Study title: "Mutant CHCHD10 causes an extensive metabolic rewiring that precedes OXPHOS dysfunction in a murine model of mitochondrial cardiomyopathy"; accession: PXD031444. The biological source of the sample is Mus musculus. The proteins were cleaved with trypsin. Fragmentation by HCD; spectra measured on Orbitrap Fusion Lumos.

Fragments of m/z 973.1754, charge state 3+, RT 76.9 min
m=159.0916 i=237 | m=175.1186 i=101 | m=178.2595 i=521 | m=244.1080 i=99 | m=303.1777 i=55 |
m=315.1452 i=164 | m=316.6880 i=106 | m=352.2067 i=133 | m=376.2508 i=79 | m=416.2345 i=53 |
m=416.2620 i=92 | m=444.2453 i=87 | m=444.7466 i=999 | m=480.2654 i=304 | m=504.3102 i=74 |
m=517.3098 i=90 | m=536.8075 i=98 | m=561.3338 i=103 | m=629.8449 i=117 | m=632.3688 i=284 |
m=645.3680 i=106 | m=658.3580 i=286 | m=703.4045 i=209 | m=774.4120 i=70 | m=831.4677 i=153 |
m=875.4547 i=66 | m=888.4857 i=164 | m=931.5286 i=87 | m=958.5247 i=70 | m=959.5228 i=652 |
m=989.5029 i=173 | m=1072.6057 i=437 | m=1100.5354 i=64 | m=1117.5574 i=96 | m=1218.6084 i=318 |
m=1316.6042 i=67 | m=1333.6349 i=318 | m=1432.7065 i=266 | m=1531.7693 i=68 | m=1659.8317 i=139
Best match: (tmtpro)-AQGAAQGAIWGAVVDTQNTEQTLQR
Match probability: 99%
Molecular formula: C118[13C]7H202N36[15N]2O42; Monoisotopic mass: 2916.5014 Da; Precursor error: +1.0 ppm; Explained intensity: 64%; Cleavages seen: 23 of 24; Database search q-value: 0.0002; Protein: Laminin subunit beta-2 (Lamb2, Q61292); Residues: 1618-1642; Species: Mus musculus; Observed mass: 2916.504 Da
Peak assignments:
959.5228 → b8+
1072.6057 → b9+
1333.6349 → y11+
1218.6084 → y10+
632.3688 → b4+
1432.7065 → y12+
159.0916 → imm(W)
703.4045 → b5+
989.5029 → y8+
888.4857 → b7+
315.1452 → internal WGA
831.4677 → b6+
1659.8317 → y15+
645.3680 → y5+
561.3338 → b3+
175.1186 → y1+
244.1080 → internal WG
1117.5574 → y9+
416.2620 → y3+
517.3098 → y4+
931.5286 → a8+
376.2508 → b1+
504.3102 → b2+
774.4120 → y6+
1531.7693 → y13+
1316.6042 → y11-NH3+
875.4547 → y7+
1100.5354 → y9-NH3+
303.1777 → y2+